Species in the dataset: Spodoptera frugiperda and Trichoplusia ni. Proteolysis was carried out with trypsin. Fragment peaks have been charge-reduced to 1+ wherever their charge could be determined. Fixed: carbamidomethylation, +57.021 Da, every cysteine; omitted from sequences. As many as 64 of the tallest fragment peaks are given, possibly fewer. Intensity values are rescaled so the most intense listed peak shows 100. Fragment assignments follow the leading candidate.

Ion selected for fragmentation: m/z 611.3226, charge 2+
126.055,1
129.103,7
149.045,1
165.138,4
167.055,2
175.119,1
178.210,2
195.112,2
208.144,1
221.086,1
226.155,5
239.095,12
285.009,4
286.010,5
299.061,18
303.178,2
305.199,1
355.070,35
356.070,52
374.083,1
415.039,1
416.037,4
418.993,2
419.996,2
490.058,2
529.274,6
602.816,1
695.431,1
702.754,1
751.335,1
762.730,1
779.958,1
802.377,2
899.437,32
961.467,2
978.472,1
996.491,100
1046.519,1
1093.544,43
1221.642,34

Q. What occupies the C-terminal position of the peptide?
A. That is arginine (R).

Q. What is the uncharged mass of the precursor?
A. From (m/z − 1.00728) × 2 we get 1220.631 Da.

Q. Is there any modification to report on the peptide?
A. No modification to report.

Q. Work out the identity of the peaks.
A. y1 +R 175.119, y3 +AG 303.178, y5 +PE 529.274, y7 +SW 802.377, y8 +P 899.437, y9 +P 996.491, y10 +P 1093.544, b2 +KP 226.155, y9-H2O 978.472, b2-H2O 208.144, b3-H2O 305.199, precursor-NH3++ 602.816, precursor 1221.642, int(PP) 195.112

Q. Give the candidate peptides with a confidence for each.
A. KPPPSWPEAGR, 99%

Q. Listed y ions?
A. y1, y3, y5, y7, y8, y9 and y10.

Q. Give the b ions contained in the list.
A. b2.